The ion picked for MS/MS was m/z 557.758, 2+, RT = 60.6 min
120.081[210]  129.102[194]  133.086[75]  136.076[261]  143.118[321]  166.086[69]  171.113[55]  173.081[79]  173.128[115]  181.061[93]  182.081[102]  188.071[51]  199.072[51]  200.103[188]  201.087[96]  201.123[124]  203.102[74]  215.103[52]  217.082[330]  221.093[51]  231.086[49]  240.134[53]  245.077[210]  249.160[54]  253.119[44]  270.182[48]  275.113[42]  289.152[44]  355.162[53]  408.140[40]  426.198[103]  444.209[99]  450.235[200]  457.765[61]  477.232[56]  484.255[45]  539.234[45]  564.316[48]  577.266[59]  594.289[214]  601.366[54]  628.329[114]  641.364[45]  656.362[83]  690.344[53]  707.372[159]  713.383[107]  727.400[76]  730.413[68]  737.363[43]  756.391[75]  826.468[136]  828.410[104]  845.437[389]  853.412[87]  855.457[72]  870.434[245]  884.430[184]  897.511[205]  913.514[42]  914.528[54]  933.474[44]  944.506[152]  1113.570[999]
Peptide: DEYIKENGF, probability 0.95
Intensity explained: 25%
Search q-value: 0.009
Protein: Transcription factor RelB (RELB, Q01201)
Protein's organism: Homo sapiens
Stretches of unproven order: D1-E2, K5-G8
Annotated peaks: 166.086 is y1; 594.289 is y5; 707.372 is y6; 870.434 is y7; 245.077 is b2; 408.140 is b3; 577.266 is y5-17; 690.344 is y6-17; 853.412 is y7-17; 217.082 is a2; 120.081 is imm F; 136.076 is imm Y

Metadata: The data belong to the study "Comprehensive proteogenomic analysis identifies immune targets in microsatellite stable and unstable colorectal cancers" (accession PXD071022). This one is from Homo sapiens. These peptides were analyzed without prior protease digestion. Instrument | Orbitrap Ascend.